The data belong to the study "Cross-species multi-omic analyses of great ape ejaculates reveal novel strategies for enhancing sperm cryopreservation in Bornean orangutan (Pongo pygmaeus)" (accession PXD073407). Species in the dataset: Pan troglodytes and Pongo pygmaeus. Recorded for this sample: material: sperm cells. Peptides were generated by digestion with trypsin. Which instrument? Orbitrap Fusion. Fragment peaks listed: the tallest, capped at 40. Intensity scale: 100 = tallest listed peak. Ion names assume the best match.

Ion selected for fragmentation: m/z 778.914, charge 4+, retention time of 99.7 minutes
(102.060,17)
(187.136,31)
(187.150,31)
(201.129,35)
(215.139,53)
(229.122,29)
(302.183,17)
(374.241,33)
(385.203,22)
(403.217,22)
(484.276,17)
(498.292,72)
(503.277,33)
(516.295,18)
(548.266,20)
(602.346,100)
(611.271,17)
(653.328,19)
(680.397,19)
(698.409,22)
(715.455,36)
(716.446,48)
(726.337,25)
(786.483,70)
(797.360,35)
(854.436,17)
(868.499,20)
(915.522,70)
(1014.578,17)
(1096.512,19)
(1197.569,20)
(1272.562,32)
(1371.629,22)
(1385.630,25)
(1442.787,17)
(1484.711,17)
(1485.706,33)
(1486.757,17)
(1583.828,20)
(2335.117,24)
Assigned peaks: 215.14 b2, 374.24 y3, 385.20 b4-H2O, 403.22 b4, 498.29 b5-H2O, 503.28 y4, 516.30 b5, 602.35 y5, 698.41 b7-H2O, 786.48 y7, 915.52 y8, 1014.58 y9, 1442.79 y13, 1583.83 b16
Match: TLSTIVTSTDAASVVHSTDLVVEAIVENLK (90%)
Modified residues: none
Monoisotopic mass: 3111.6551 Da
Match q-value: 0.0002